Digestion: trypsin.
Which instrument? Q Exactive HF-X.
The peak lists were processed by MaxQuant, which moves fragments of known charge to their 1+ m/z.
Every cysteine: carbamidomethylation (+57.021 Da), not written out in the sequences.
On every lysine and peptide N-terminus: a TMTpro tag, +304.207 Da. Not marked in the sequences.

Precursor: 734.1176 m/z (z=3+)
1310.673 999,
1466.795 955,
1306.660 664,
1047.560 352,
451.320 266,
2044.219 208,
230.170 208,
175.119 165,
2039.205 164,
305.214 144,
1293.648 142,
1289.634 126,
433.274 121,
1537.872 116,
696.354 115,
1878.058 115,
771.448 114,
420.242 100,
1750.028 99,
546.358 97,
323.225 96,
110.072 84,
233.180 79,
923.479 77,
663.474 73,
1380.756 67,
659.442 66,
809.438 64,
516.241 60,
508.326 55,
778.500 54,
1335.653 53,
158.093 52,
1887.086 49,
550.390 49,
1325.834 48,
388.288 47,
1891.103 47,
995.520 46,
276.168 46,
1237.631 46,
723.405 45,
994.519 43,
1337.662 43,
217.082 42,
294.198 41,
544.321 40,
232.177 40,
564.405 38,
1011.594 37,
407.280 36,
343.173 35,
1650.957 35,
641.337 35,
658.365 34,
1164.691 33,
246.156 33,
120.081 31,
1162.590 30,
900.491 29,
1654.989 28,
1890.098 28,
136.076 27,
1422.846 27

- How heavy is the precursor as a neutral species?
  2199.331 Da, obtained as 3 × (m/z − 1.00728).

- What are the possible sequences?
  QIITDKDDLVK
Probability: 99%

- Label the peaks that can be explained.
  {"tag ion": 305.214, "b1": 433.274, "y1": 451.320, "b2": 546.358, "y2": 550.390, "b3": 659.442, "y3": 663.474, "y4": 778.500, "y6": 1325.834, "b7": 1422.846, "b8": 1537.872, "b9": 1650.957, "y9": 1654.989, "b10": 1750.028}

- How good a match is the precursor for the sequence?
  Using the theoretical m/z of 734.1171, one obtains an error of +0.6 ppm.

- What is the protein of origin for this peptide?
  Vacuolar protein sorting-associated protein 37A (VPS37A, Q8NEZ2), residues 264 to 274.

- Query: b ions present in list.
  b1, b2, b3, b7, b8, b9 and b10.

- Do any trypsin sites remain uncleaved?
  After K6; 1 in total.